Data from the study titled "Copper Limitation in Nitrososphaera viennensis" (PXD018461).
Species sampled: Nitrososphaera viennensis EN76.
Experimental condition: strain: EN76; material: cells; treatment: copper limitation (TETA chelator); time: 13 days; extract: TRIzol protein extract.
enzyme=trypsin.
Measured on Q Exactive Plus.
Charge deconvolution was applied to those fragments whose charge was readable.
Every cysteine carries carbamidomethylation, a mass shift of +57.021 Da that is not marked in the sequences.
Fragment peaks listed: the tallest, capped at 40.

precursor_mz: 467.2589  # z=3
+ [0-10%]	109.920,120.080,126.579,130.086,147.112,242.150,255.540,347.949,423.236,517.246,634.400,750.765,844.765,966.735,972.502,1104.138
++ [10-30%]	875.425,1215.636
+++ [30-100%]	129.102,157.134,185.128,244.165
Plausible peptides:
1. ALAGLVDKEAGMPK: 0.90
Modifications: none | Theoretical neutral mass: 1398.7541 Da | Precursor error: +0.6 ppm | Matched intensity: 82% | Backbone bonds with an ion: 4 of 13 | Source protein: phenylalanine--tRNA ligase (pheT, A0A060HFR5) | Protein's organism: Nitrososphaera viennensis | Order taken from the database: A1-L2, A3-V6, D7-M12
Peak assignments: 147.112 = y1 | 244.165 = y2 | 875.425 = y8 | 1215.636 = y12 | 185.128 = b2 | 129.102 = y1-H2O | 130.086 = y1-NH3 | 157.134 = a2 | 242.150 = int(LAG)